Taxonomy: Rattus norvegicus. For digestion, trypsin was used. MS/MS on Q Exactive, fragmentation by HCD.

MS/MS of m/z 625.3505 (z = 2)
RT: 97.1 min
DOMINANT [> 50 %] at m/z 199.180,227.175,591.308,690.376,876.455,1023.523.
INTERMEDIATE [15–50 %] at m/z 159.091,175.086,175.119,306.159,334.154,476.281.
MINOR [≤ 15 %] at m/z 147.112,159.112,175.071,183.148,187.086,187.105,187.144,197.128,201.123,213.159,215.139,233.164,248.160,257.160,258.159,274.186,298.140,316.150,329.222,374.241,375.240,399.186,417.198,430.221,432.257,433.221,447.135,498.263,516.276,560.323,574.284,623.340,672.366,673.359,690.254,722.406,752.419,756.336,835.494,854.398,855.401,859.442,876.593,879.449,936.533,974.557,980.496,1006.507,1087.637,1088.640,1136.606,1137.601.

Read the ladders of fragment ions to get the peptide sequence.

In neutral form, the 2+ precursor at m/z 625.3505 has a mass of 1248.686 Da.

y series | from C-terminus | start H2O + H+ (19.018):
y1 175.119: +156.101 = R
y2 274.186: +99.067 = V
y4 476.281: +202.095 = a gap (could be A + M, or C + V, or T + T, in either order)
y5 591.308: +115.027 = D
y6 690.376: +99.068 = V
y7 876.455: +186.079 = W
y8 1023.523: +147.068 = F
y9 1136.606: +113.083 = L/I
What is left from the last y ion to MH+: 113.09 = L/I

b series, read from the N-terminus, starting from a proton (1.007):
b2 227.175: +226.168 = a gap consistent with L/I + L/I
b3 374.241: +147.066 = F
b4 560.323: +186.082 = W

That gives LLFWVD{202.095}VR; these steps do not settle the rest. Leu and Ile weigh the same, so both are written L.

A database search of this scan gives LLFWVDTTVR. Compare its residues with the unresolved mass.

202.095: TT, 202.095 by calculation
Whole peptide: calculated 1248.687 Da, measured 1248.686.

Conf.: 0.99
Ion assignments: 690.376 = y6 | 876.455 = y7 | 199.180 = a2 | 1023.523 = y8 | 227.175 = b2 | 591.308 = y5 | 476.281 = y4 | 306.159 = int FW-CO | 334.154 = int FW | 175.119 = y1 | 159.091 = immonium W | 374.241 = b3 | 201.123 = int TV | 1137.601 = y9 13C | 1136.606 = y9 | 257.160 = y2-NH3 | 430.221 = y7-NH3++ | 574.284 = y5-NH3 | 417.198 = int VDTT | 672.366 = y6-H2O | 316.150 = int VDT | 560.323 = b4 | 274.186 = y2 | 298.140 = int VDT-H2O | 433.221 = int FWV